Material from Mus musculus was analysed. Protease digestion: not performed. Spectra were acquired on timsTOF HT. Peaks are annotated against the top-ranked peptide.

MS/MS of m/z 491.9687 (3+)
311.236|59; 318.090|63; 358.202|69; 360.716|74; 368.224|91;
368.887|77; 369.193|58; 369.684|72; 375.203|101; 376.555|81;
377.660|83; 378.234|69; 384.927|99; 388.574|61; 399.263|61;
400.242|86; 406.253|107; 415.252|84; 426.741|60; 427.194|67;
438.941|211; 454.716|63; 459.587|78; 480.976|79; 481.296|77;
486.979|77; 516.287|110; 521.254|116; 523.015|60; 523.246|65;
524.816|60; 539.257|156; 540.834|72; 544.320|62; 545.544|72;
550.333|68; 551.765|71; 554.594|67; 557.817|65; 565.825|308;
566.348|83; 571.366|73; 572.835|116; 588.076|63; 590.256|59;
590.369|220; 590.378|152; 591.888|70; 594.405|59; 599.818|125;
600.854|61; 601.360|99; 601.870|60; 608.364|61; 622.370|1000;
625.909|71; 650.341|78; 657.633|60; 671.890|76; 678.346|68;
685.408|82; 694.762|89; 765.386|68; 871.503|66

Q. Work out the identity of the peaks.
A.
b3: 375.203
b9 2+: 516.287
b10 2+: 565.825
b11 2+: 622.370
b5: 650.341
b12 2+: 671.890

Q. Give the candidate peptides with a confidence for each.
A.
#1 (+42.01)-GKFM(+15.99)KPGKVVLVL 90%

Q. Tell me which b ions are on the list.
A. b3, b5, b9, b10, b11 and b12.